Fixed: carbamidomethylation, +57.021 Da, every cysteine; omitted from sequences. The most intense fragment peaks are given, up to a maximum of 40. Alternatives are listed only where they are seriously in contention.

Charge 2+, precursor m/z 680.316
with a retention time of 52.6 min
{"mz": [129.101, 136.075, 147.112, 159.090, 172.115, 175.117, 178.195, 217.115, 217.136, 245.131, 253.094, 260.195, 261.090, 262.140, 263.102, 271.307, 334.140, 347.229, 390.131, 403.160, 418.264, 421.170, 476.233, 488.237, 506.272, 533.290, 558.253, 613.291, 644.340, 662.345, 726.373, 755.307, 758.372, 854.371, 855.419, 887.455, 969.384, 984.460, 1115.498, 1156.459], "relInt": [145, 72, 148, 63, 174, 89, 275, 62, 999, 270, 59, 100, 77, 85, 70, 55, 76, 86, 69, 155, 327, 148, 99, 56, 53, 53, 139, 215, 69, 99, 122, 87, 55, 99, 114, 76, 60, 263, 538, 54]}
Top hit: MIMEELHDVDK (99%)
Mods: none | Elemental formula: C57H94N14O20S2 | Calculated mass: 1358.6210 Da | Bonds covered: 8 of 10 | Protein match: Vacuolar protein sorting-associated protein 41 homolog (VPS41, P49754) | Species: Homo sapiens | Observed mass: 1358.617 Da | Stretches of unproven order: M1-I2, D8-V9
Matched peaks: y1+ +K (147.112), y2+ +D (262.140), y4+ +DV (476.233), y5+ +H (613.291), y6+ +L (726.373), y7+ +E (855.419), y8+ +E (984.460), y9+ +M (1115.498), y9++ (558.253), b2+ +MI (245.131), y1-H2O+ (129.101), a2+ (217.136), internal-HD (253.094), internal-ME (261.090), internal-MEE (390.131)

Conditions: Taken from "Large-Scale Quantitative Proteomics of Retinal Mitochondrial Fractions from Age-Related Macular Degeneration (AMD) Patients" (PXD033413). The sample derives from Homo sapiens. Recorded for this sample: material: retinal pigment epithelium, organelle-enriched fraction; clinical group: no AMD (Minnesota Grading System stage 1). Proteolysis was carried out with trypsin. The instrument in this experiment was Orbitrap Fusion Lumos.